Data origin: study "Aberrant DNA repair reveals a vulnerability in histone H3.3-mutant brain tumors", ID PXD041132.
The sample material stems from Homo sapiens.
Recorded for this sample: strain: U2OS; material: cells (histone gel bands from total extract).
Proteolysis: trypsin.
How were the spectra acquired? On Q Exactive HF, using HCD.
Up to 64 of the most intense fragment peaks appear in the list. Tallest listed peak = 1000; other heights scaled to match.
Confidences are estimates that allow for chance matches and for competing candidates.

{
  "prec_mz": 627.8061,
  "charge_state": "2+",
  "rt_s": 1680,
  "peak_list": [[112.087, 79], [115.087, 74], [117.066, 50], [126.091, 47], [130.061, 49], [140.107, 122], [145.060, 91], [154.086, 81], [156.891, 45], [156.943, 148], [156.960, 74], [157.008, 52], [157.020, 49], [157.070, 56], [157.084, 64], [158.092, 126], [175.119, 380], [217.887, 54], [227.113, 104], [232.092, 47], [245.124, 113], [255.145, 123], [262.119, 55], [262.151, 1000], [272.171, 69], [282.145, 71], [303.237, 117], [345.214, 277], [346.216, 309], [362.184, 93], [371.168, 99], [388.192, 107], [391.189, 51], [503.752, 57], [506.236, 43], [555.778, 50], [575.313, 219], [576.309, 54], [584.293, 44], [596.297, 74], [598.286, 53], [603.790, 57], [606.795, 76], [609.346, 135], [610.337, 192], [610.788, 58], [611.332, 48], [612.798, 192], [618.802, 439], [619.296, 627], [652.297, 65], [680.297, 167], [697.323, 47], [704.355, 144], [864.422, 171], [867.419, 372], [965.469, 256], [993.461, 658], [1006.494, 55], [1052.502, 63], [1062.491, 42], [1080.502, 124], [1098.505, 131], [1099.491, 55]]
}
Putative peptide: SGSRYEK[+56.0262]ESR
Conf.: 90%
Other contenders: n/a
Calculated mass: 1253.6000 Da; Mass error: -1.9 ppm; Backbone bonds with an ion: 9 of 9; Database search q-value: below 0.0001; Protein match: Serine/arginine-rich splicing factor 10 (SRSF10, O75494); Species: Homo sapiens; Observed mass: 1253.598 Da
Fragment ions:
- y2, 262.151
- b8, 993.461
- prec-NH3^2, 619.296
- prec-H2O^2, 618.802
- y1, 175.119
- y6, 867.419
- a8, 965.469
- y4, 575.313
- b7, 864.422
- b6, 680.297
- y5, 704.355
- y1-NH3, 158.092
- b9, 1080.502
- y2-NH3, 245.124
- b4, 388.192
- b4-NH3, 371.168
- b2, 145.060
- Imm-R-NH3, 112.087
- a9, 1052.502
- y7-NH3^2, 503.752
- y7-NH3, 1006.494
- y3, 391.189
- a2, 117.066
- y8^2, 555.778
- b3, 232.092
- y9^2, 584.293
- b9-H2O, 1062.491